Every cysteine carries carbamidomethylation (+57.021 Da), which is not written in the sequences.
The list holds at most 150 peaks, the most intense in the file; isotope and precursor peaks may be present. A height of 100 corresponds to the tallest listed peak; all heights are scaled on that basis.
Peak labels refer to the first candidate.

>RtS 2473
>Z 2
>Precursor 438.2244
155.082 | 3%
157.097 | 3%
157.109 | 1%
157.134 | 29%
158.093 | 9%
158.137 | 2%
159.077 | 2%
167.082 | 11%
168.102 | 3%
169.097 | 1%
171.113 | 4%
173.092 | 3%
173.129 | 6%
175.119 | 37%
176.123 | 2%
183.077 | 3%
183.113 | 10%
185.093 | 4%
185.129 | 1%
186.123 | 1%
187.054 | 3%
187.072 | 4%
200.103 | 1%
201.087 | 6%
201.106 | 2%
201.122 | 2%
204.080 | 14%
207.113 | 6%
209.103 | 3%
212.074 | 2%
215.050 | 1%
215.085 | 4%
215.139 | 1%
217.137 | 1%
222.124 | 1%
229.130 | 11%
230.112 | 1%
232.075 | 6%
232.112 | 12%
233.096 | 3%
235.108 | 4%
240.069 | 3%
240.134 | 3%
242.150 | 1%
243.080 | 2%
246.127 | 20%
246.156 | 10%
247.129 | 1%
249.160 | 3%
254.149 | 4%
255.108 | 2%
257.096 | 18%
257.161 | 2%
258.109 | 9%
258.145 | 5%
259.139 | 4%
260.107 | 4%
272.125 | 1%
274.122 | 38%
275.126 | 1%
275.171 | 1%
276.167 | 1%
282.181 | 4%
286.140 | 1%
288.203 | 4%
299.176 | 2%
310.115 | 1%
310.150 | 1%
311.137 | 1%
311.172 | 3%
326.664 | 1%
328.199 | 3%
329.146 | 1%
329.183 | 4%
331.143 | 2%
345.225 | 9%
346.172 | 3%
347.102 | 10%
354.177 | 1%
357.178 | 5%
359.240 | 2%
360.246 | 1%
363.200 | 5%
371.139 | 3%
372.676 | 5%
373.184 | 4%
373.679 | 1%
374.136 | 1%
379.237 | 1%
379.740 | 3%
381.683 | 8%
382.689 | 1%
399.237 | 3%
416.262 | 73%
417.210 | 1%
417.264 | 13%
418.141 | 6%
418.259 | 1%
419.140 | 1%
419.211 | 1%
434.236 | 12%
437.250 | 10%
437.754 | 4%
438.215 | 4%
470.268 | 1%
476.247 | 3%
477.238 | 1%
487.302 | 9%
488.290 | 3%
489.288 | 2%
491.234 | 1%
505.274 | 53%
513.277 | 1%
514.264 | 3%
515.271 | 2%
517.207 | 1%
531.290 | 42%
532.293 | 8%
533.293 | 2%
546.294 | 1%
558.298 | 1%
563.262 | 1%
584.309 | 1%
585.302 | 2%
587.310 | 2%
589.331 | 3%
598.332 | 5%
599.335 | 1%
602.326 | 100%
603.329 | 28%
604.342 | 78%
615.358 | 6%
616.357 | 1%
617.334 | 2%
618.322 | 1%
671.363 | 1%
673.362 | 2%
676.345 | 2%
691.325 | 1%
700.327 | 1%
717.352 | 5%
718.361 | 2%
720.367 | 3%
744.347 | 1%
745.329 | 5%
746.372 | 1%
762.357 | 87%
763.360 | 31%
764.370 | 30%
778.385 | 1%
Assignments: 175.119 = y1, 246.156 = y2, 345.225 = y3, 416.262 = y4, 531.290 = y5, 602.326 = y6, 762.357 = y7, 381.683 = y7(2+), 274.122 = b2, 157.109 = y1-H2O, 158.093 = y1-NH3, 229.130 = y2-NH3, 328.199 = y3-NH3, 399.237 = y4-NH3, 513.277 = y5-H2O, 514.264 = y5-NH3, 585.302 = y6-NH3, 744.347 = y7-H2O, 745.329 = y7-NH3, 372.676 = y7-H2O(2+), 246.127 = a2, 159.077 = int AD-CO, 171.113 = int AV, 187.072 = int AD, 204.080 = int CA-CO, 232.075 = int CA, 242.150 = int AVA, 258.109 = int ADA, 286.140 = int DAV, 347.102 = int CAD, 357.178 = int ADAV, 418.141 = int CADA, 176.123 = y1 M+1, 247.129 = a2 M+1, 275.126 = b2 M+1, 417.264 = y4 M+1, 419.140 = int CADA M+1, 532.293 = y5 M+1, 533.293 = y5 M+2, 603.329 = y6 M+1, 763.360 = y7 M+1, 764.370 = y7 M+2
Proposed peptide: ICADAVAR, 0.99
Mods: only the fixed ones | Formula: C35H62N12O12S | Calculated mass: 874.4331 Da | Bonds covered: 7 of 7 | Protein: Biotin carboxylase (accC, Q5LUP3) | Location: 258-265 | Protein's organism: Ruegeria pomeroyi | Order taken from the database: none

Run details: Species in the dataset: Alteromonas macleodii and Ruegeria pomeroyi DSS-3. Sample conditions: strain: DSS-3; material: cells; medium: acetate. The protein sample was treated with trypsin for digestion. Recorded on Orbitrap Fusion.